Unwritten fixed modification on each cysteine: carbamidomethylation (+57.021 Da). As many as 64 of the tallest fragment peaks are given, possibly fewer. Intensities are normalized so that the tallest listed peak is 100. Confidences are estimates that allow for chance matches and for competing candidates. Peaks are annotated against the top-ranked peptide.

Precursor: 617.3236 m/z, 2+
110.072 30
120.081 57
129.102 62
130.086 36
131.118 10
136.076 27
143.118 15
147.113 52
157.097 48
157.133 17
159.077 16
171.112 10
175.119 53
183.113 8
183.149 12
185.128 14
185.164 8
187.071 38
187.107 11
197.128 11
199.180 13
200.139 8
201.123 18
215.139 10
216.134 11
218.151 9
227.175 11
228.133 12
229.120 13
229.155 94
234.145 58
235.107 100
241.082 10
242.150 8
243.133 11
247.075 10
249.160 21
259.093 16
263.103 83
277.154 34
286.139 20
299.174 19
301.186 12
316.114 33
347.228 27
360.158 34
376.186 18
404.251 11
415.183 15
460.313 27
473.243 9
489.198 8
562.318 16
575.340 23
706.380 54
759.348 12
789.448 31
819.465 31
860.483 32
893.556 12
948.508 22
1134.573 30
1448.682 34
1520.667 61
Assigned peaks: 147.11 = y1, 234.15 = y2, 347.23 = y3, 460.31 = y4, 575.34 = y5, 706.38 = y6, 819.47 = y7, 948.51 = y8, 1134.57 = y10, 157.10 = b2, 286.14 = b3, 415.18 = b4, 130.09 = y1-NH3, 216.13 = y2-H2O, 129.10 = a2, 316.11 = int(GEE), 360.16 = int(IMD), 473.24 = int(IMDL), 489.20 = int(EIMD)
Peptide: VGEEIMDLLSK [near certain]
Modified residues: none | Share of listed intensity explained: 36% | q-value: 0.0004

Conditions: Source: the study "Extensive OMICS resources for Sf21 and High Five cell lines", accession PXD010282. The study's record names Spodoptera frugiperda and Trichoplusia ni. Experimental condition: strain: Sf21; material: cells; extract: tryptic peptides, high pH reversed-phase prefractionated; method: MaxQuant Andromeda peak list, HCD FTMS. The enzyme used for digestion was trypsin. Charge deconvolution was applied to those fragments whose charge was readable.